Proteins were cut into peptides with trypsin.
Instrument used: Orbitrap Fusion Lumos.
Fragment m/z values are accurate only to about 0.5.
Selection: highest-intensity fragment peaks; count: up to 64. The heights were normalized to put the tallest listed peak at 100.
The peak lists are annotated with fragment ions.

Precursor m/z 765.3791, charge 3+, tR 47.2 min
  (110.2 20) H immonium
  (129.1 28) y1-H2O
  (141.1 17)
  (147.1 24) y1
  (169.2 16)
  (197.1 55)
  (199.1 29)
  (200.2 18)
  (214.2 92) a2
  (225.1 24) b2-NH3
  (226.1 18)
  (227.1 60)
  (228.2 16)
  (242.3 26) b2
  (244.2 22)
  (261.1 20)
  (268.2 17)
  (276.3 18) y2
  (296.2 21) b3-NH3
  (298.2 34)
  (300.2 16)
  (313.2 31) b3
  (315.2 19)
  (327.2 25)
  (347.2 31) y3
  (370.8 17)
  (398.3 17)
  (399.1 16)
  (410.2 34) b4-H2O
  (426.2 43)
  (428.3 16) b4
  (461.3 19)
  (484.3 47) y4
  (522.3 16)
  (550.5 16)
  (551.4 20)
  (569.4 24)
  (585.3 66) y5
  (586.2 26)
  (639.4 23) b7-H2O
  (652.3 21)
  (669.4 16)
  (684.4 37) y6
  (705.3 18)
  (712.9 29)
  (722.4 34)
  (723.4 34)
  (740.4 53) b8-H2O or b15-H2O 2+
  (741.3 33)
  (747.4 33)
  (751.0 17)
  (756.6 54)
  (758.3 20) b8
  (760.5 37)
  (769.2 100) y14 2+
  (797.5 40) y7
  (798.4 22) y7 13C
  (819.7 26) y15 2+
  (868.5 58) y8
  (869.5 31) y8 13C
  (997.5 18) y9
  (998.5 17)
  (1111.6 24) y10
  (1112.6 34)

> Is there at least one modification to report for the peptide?
None.

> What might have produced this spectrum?
QLADGTATPEAQNEALVTHAEK
Chance of being right: 0.99
Other candidates: -